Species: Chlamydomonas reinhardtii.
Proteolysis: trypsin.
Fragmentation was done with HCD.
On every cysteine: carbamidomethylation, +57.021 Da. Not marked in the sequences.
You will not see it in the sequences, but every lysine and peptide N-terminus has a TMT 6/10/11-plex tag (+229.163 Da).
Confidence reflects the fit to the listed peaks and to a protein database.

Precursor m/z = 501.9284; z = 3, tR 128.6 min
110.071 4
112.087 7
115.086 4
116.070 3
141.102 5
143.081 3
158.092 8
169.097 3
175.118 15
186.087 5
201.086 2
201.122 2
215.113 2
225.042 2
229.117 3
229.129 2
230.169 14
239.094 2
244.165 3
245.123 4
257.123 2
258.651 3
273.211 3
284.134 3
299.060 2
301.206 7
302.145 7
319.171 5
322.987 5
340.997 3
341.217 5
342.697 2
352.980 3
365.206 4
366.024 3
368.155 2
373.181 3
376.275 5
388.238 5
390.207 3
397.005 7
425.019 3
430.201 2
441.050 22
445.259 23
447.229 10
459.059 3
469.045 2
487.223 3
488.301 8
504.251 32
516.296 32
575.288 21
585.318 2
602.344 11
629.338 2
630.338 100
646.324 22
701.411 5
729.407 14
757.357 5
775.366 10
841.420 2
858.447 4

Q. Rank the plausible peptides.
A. ASGANVEAAGGAGSR
ID confidence: 99%

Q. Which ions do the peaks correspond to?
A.
ion	m/z
R-NH3 immonium	112.087
int. AA-CO	115.086
int. AA	143.081
y1-NH3	158.092
y1	175.118
int. AN	186.087
int. EA	201.086
int. VE-CO	201.122
y5-H2O++	215.113
int. VE	229.117
tag ion	230.169
y2-NH3	245.123
int. AAGG	257.123
a1	273.211
b1	301.206
y3-NH3	302.145
y3	319.171
y4-NH3	373.181
b2	388.238
y4	390.207
y5-NH3	430.201
b3	445.259
y5	447.229
y6-NH3	487.223
a4	488.301
y6	504.251
b4	516.296
y7	575.288
a5	602.344
b5	630.338
y8	646.324
a6	701.411
b6	729.407
y9-H2O	757.357
y9	775.366
b7-NH3	841.420
b7	858.447

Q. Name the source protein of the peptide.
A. Uncharacterized protein (CHLRE_15g639100v5, A0A2K3CWR1), residues 810 to 824.

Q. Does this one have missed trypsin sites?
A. No site was missed.

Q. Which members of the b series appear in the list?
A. b1, b2, b3, b4, b5, b6 and b7.

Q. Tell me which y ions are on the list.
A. y1, y3, y4, y5, y6, y7, y8 and y9.